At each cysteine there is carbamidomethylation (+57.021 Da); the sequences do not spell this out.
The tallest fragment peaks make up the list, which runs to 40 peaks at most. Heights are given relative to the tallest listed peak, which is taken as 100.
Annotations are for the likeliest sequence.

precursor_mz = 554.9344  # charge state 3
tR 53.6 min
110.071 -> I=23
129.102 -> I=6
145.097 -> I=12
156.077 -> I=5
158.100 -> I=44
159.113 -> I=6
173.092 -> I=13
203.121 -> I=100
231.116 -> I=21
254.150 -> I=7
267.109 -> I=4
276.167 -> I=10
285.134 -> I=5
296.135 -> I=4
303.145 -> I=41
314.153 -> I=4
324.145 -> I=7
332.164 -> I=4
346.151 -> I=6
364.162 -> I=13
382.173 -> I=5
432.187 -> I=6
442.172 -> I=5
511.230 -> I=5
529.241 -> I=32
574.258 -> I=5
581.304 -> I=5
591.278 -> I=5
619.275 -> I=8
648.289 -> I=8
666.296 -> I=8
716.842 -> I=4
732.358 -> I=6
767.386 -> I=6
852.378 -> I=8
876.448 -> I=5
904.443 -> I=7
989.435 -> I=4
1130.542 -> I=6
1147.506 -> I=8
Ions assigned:
303.145  y2 +HF
432.187  y3 +E
529.241  y4 +P
666.296  y5 +H
852.378  y6 +W
989.435  y7 +H
1147.506  y9 +GT
574.258  y9++
716.842  y12++ +TAL
231.116  b2 +MV
332.164  b3 +T
285.134  y2-H2O
511.230  y4-H2O
648.289  y5-H2O
314.153  b3-H2O
203.121  a2
145.097  internal TA-CO
173.092  internal TA
267.109  internal EH
296.135  internal GTH
324.145  internal HW
346.151  internal HPE-H2O
364.162  internal HPE
110.071  Imm-H
Candidate: MVTALGTHWHPEHF, probability 99%
Modifications: none
Chemical formula: C77H107N21O19S
Mass error: +2.5 ppm
Matched intensity: 72%
Cleavages seen: 9 of 13
Order not shown by the fragments: M1-V2, A4-L5, G6-T7, H13-F14

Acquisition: Organism: Homo sapiens. Conditions of this sample: clinical group: histologically normal; time: adult; material: urinary bladder; extract: basic reversed-phase peptide fractionation; method: basic reversed-phase fractionation, LTQ Orbitrap Elite; fraction: 22. These are HCD spectra.